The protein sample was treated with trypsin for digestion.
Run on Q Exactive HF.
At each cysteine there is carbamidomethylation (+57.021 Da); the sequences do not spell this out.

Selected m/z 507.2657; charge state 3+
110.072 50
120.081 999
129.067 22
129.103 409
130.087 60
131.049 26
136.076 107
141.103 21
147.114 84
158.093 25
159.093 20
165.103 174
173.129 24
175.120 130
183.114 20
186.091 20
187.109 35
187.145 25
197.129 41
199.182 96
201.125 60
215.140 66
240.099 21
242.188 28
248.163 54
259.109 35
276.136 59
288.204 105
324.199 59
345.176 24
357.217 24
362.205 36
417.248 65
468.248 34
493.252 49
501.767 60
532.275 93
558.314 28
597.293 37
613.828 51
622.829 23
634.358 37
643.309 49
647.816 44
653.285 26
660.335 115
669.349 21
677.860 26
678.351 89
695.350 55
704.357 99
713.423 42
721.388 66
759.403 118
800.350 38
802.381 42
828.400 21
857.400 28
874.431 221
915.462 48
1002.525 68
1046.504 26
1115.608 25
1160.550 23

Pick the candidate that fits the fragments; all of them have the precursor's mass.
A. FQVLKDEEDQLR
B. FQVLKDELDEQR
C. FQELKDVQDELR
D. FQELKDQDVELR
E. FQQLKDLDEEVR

C fits best.

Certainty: 0.99
What each peak is:
* 120.08 = imm. F
* 874.43 = y7
* 175.12 = y1
* 759.40 = y6
* 660.34 = y5
* 288.20 = y2
* 532.28 = y4
* 678.35 = y11-NH3^2
* 1002.53 = y8
* 417.25 = y3
* 501.77 = y8^2
* 276.14 = b2
* 613.83 = y10-H2O^2
* 493.25 = y8-NH3^2
* 643.31 = y5-NH3
* 259.11 = b2-NH3
* 242.19 = int(LK)
* 558.31 = y9^2
* 857.40 = y7-NH3
* 677.86 = y11-H2O^2
* 158.09 = y1-NH3
* 1115.61 = y9
* 357.22 = int(LKD)
* 622.83 = y10^2